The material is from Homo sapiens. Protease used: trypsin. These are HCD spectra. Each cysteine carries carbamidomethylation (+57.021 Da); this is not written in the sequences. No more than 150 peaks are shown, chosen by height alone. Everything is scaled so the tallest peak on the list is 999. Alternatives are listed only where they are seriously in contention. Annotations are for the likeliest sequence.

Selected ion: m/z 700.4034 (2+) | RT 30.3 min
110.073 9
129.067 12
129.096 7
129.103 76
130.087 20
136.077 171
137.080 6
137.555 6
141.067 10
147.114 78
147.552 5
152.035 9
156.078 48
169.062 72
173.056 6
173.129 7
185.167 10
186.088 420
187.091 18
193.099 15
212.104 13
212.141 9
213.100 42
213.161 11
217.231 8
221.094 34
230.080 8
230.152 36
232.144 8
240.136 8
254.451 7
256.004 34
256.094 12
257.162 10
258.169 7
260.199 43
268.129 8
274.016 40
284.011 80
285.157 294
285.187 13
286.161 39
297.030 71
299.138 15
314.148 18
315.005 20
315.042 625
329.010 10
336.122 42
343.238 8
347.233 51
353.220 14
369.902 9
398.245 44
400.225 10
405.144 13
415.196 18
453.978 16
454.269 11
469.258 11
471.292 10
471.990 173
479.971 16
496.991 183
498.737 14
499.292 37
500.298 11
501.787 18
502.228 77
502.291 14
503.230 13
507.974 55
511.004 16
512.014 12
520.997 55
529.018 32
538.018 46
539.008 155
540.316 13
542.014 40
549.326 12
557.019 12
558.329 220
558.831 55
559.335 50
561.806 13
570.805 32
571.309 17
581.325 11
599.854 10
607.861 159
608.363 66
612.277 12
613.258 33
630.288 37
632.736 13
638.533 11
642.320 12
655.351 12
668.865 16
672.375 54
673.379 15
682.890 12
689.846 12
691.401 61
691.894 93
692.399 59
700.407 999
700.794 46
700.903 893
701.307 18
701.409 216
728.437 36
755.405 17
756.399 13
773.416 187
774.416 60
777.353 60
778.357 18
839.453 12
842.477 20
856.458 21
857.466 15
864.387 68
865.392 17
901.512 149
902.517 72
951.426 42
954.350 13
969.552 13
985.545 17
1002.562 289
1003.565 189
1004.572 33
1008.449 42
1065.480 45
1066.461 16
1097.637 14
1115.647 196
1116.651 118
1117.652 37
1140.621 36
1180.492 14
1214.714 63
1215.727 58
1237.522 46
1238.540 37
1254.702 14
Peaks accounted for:
129.10  y1-18
130.09  y1-17
147.11  y1
169.06  b2-17
185.17  int VL-28
186.09  b2
187.09  b2 13C
212.10  int NP
212.14  int TK-18
213.16  int VL
230.15  int TK
257.16  a3
260.20  y2
268.13  b3-17
285.16  b3
286.16  b3 13C
299.14  int PNS
343.24  int LTK
347.23  y3
398.25  b4
471.29  a5
499.29  b5
500.30  b5 13C
501.79  y9^2
502.29  y9^2 13C
540.32  y5-18
549.33  y10-18^2
558.33  y5
559.34  y5 13C
561.81  b11-18^2
570.81  b11^2
571.31  b11^2 13C
607.86  y11^2
608.36  y11^2 13C
655.35  y6-17
672.38  y6
673.38  y6 13C
691.40  prec-18^2
691.89  prec-17^2
692.40  prec-17^2 13C
700.41  prec^2
700.90  prec^2 13C
701.41  prec^2 13C2
728.44  b7
755.41  y7-18
773.42  y7
774.42  y7 13C
842.48  b8
901.51  y8
902.52  y8 13C
985.55  y9-17
1002.56  y9
1003.57  y9 13C
1004.57  y9 13C2
1097.64  y10-18
1115.65  y10
1116.65  y10 13C
1117.65  y10 13C2
1140.62  b11
1214.71  y11
1215.73  y11 13C
Best candidate: GQVLTKTNPNSIK
Confidence: 99%
Calculated mass: 1398.7831 Da
Error: +6.5 ppm
Backbone bonds with an ion: 10 of 12
Protein: Protein MCM10 homolog (MCM10, Q7L590)
Taxon: Homo sapiens